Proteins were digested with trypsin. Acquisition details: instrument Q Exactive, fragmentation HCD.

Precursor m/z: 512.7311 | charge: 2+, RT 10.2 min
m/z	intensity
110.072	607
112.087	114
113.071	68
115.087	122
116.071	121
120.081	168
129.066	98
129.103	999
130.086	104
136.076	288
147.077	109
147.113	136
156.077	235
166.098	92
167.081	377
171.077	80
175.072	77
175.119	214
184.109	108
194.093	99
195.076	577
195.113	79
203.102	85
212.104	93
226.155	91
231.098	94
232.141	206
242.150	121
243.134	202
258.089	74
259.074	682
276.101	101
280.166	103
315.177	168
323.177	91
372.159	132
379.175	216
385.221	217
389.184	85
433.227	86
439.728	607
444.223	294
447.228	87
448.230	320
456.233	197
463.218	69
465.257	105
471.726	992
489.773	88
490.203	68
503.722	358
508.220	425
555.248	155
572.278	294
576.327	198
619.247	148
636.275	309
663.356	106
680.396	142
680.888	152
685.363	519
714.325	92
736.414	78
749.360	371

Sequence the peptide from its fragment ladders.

The neutral mass is 1023.448 Da for the 2+ precursor at m/z 512.7311.

Starting from water plus a proton (19.018), the y series reads from the C-terminus:
y1 175.119: +156.101 = R
y2 232.141: +57.022 = G
y3 379.175: +147.034 = M(+15.99)
y4 508.220: +129.045 = E
y5 636.275: +128.055 = Q
y6 749.360: +113.085 = L/I
MH+ minus the last y ion: 275.09 = perhaps M(+15.99) + Q (order unknown)

b series, reading in from the N-terminus, initial value a proton (1.007):
b2 276.101: +275.094 = perhaps M(+15.99) + Q (order unknown)
b3 389.184: +113.083 = L/I

The steps fix <gap 275.094>LQEM[Oxidation]GR, where a mass stands for residues that they leave open. Any L could be I.

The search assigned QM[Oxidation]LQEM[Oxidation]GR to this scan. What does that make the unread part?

Gap 275.094 -> QM[Oxidation] (275.094)
Calculated mass 1023.448 Da; observed 1023.448 Da.

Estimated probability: 99%
Matched peaks: 175.119: y1, 232.141: y2, 379.175: y3, 508.220: y4, 636.275: y5, 749.360: y6, 276.101: b2, 389.184: b3, 315.177: y3-CH4SO, 444.223: y4-CH4SO, 490.203: y4-H2O, 572.278: y5-CH4SO, 619.247: y5-NH3, 685.363: y6-CH4SO, 212.104: b2-CH4SO, 258.089: b2-H2O, 259.074: b2-NH3, 372.159: b3-NH3, 503.722: prec-H2O^2+, 112.087: immonium R-NH3